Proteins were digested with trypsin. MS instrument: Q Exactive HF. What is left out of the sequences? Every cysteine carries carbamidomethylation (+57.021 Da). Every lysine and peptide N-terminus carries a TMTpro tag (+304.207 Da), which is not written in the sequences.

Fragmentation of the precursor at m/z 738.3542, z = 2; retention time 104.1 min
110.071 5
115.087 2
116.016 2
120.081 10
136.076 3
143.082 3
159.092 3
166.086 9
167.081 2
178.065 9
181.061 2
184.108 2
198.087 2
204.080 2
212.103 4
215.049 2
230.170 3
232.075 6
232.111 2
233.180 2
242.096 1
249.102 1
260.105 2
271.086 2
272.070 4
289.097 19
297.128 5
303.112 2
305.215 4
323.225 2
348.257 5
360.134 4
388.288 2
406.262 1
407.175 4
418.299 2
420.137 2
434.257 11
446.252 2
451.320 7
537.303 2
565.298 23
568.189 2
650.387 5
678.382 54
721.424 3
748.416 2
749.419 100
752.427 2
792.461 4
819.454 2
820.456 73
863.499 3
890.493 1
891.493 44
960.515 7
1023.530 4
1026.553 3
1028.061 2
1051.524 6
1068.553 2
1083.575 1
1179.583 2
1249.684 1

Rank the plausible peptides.
EMLAAACQMF 0.99

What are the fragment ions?
749.42 [b4]; 820.46 [b5]; 678.38 [b3]; 891.49 [b6]; 565.30 [b2]; 289.10 [internal-CQ]; 434.26 [b1]; 120.08 [imm(F)]; 166.09 [y1]; 1051.52 [b7]; 232.08 [internal-AC]; 297.13 [y2]; 650.39 [a3]; 305.22 [tag ion]; 1023.53 [a7]; 360.13 [internal-ACQ]; 407.18 [y3-18]; 792.46 [a5]; 721.42 [a4]; 143.08 [internal-AA]; 863.50 [a6]; 115.09 [internal-AA-28]; 260.11 [internal-QM]; 420.14 [internal-CQM]; 537.30 [a2]; 232.11 [internal-QM-28]; 204.08 [internal-AC-28]; 1179.58 [b8]; 568.19 [y4-17]; 303.11 [internal-AAC]; 406.26 [a1]